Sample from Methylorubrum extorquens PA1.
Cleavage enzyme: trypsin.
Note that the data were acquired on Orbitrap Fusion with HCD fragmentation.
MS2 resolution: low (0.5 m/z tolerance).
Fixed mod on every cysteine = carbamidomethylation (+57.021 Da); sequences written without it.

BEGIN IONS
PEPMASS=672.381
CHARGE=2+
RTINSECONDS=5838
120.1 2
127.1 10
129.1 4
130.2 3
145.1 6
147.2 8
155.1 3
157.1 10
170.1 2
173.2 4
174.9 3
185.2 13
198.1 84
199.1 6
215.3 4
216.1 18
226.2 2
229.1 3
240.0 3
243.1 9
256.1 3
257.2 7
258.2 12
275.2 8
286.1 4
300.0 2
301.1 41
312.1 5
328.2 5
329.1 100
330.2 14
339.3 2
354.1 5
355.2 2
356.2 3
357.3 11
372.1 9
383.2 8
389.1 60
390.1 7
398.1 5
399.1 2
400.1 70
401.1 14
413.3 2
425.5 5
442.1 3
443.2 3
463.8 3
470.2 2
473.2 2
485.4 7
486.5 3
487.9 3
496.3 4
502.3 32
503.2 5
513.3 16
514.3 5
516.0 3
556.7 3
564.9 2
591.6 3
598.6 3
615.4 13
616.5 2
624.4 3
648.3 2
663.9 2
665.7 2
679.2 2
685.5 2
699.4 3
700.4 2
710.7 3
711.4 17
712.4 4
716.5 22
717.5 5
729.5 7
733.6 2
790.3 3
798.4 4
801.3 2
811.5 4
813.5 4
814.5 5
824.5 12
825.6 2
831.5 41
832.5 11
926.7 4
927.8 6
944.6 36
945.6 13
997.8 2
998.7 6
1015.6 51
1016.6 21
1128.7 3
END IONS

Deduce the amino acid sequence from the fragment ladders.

Precursor at m/z 672.381 and 2+, hence neutral mass 1342.747 Da.

y ladder, read from the C-terminal end, beginning with water plus a proton (19.018):
y1 147.2: +128.2 = K/Q
y2 275.2: +128.0 = K/Q
y3 389.1: +113.9 = N
y4 502.3: +113.2 = L/I
y5 615.4: +113.1 = L/I
y6 716.5: +101.1 = T
y7 831.5: +115.0 = D
y8 944.6: +113.1 = L/I
y9 1015.6: +71.0 = A
y10 1128.7: +113.1 = L/I
From: last y ion; to: whole peptide (MH+); difference: 215.1 = a gap that fits K/Q + S, or N + T (order open)

Take a proton (1.007) as the start and read the b series from the N-terminus:
b? 145.1: +144.1 = a gap that fits G + S (order open)
b? 216.1: +71.0 = A
b? 329.1: +113.0 = L/I
b? 400.1: +71.0 = A
b? 513.3: +113.2 = L/I
b? 729.5: +216.2 = a gap that fits D + T, or E + S (order open)

These singly charged ions give only part of the sequence: <144.1>ALALDTLLN(K/Q)(K/Q). Any L could be I.

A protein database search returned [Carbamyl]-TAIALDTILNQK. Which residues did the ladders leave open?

144.1: [Carbamyl]-T, 144.053 by calculation
The peptide's calculated mass is 1342.746 Da.

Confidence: very likely
Peak identities:
b3: 329.1
b2-H2O: 198.1
b4: 400.1
y3: 389.1
y9: 1015.6
y7: 831.5
a3: 301.1
y8: 944.6
y4: 502.3
y6: 716.5
y9 iso1: 1016.6
b2: 216.1
b7-H2O: 711.4
b5: 513.3
b4 iso1: 401.1
y8 iso1: 945.6
y5: 615.4
b8-H2O: 824.5
y2-NH3: 258.2
y7 iso1: 832.5
a4 or y3-NH3: 372.1
y2: 275.2
y1: 147.2
b7: 729.5
y3 iso1: 390.1
y2-H2O: 257.2
y9-NH3: 998.7
b1: 145.1
y6 iso1: 717.5
b5 iso1: 514.3
y4 iso1: 503.2
y7-H2O: 813.5
y1-H2O: 129.1
b7-H2O iso1: 712.4
y6-NH3: 699.4
y10: 1128.7
b8-H2O iso1: 825.6
y5 iso1: 616.5